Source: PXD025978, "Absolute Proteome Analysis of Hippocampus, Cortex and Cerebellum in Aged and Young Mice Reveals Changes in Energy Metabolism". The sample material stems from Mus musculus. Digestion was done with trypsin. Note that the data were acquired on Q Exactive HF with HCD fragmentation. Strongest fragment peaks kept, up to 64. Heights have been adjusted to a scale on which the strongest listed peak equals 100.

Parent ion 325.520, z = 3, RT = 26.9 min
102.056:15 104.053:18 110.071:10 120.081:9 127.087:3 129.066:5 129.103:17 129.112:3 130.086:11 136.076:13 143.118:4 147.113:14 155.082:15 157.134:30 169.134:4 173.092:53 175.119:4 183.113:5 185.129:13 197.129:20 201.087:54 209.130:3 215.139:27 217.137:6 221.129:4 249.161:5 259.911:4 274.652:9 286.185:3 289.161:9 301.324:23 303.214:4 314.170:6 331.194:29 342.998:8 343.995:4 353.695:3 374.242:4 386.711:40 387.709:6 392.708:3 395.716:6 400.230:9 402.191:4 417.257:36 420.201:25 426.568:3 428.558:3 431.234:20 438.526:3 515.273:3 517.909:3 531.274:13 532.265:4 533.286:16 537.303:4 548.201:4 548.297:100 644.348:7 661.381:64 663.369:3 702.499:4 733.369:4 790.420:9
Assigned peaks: y1 (147.113), y2 (303.214), y3 (417.257), y3++ (209.130), y4 (548.297), y4++ (274.652), y5 (661.381), y5++ (331.194), y6 (790.420), y6++ (395.716), y7++ (431.234), b2 (185.129), b3 (314.170), y1-H2O (129.103), y1-NH3 (130.086), y2-NH3 (286.185), y3-NH3 (400.230), y4-NH3 (531.274), y6-H2O++ (386.711), a2 (157.134), int. AE-CO (173.092), int. AE (201.087), int. MNR (402.191), int. IMNR (515.273), immonium E (102.056), immonium M (104.053), immonium R (129.112)
Shortlist:
  LAEIMNRK (near certain, 99%)
Chemical formula: C41H75N13O12S
Monoisotopic mass: 973.5379 Da
Intensity explained: 67%
Backbone bonds with an ion: 7 of 7
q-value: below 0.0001
Measured neutral mass: 973.538 Da
Stretches of unproven order: none